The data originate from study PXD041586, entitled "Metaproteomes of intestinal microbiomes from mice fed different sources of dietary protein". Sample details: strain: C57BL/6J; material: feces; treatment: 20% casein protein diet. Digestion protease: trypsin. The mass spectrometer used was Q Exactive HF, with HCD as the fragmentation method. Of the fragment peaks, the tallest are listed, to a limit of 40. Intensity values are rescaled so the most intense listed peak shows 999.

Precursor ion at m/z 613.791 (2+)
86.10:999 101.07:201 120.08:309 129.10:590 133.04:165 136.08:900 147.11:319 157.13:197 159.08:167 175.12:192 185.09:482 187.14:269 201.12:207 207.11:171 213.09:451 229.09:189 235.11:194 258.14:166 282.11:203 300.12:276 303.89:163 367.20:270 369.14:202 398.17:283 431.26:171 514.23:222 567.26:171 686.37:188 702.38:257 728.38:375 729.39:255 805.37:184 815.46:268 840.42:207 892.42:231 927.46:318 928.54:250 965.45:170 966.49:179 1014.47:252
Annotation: 147.11 = y1 +K, 367.20 = y3 +YG, 514.23 = y4 +M(+15.99), 840.42 = y7 +NIV, 927.46 = y8 +S, 1014.47 = y9 +S, 213.09 = b2 +DP, 300.12 = b3 +S, 129.10 = y1-H2O, 282.11 = b3-H2O, 369.14 = b4-H2O, 185.09 = a2, 86.10 = imm(L/I), 136.08 = imm(Y)
Candidate peptides:
1. DPSSNIVM(+15.99)YGK: 99%
PTMs: oxidation on M8
Elemental formula: C52H83N13O19S
Calculated monoisotopic mass: 1225.5649 Da
Share of listed intensity explained: 51%
Bonds covered: 6 of 10
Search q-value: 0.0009
Source protein: EP1 (Lypd8l, Q6YI28)
Residues the ladder does not order: D1-P2, N5-V7, Y9-G10